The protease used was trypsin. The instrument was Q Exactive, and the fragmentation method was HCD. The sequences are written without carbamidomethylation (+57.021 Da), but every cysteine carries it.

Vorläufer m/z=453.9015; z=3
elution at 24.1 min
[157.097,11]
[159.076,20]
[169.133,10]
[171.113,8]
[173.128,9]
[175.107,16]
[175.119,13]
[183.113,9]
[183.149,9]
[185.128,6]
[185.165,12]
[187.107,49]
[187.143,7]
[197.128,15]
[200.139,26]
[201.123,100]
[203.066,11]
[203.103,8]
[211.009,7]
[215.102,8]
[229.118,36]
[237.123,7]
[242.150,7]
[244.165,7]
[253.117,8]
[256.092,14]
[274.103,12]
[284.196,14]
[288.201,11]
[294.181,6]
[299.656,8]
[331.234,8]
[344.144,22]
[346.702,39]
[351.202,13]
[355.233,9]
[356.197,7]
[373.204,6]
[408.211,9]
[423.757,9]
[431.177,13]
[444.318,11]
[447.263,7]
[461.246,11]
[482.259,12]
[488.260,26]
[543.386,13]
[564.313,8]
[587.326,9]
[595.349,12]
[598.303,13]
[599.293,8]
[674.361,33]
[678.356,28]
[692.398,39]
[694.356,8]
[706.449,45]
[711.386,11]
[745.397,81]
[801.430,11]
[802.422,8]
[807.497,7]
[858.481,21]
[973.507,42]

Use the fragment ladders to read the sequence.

The precursor appears at m/z 453.9015 with charge 3+; its neutral mass is 1358.683 Da.

y-ion ladder, read starting at the C-terminus, from H2O plus a proton (19.018):
y2 294.181: +275.163 = a gap that fits F + K (order open)
y3 351.202: +57.021 = G
y4 488.260: +137.058 = H
y5 587.326: +99.066 = V
y6 674.361: +87.035 = S
y7 745.397: +71.036 = A
y8 858.481: +113.084 = L/I
y9 973.507: +115.026 = D
From the last y ion to the whole peptide (MH+): 386.18 = unidentified residues

We read the b series from the N-terminus, starting from a proton (1.007):
b2 159.076: +158.069 = a gap that fits A + S, or G + T (order open)
b3 274.103: +115.027 = D

Joining the ladders at b 274.103 and y 973.507: 113.09 = L/I

That gives [gap 158.069]DLDLASVHG[gap 275.163]; these steps do not settle the rest. L = Leu or Ile.

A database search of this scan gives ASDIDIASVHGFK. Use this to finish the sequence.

AS weighs 158.069, for the gap of 158.069.
FK weighs 275.163, for the gap of 275.163.
The whole peptide comes to 1358.683 Da, against 1358.683 measured.

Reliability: secure
Ions assigned: {"159.076": "b(2)", "256.092": "b(3)-H2O", "274.103": "b(3)", "294.181": "y(2)", "344.144": "internal DID", "351.202": "y(3)", "373.204": "y(7)++", "431.177": "internal SDID", "488.260": "y(4)", "587.326": "y(5)", "674.361": "y(6)", "745.397": "y(7)", "858.481": "y(8)", "973.507": "y(9)"}
Probably mixed in: TTYVLALK (2+), giving b(2) 203.103, y(3) 331.234, y(4) 444.318, y(5) 543.386, y(6) 706.449, y(7) 807.497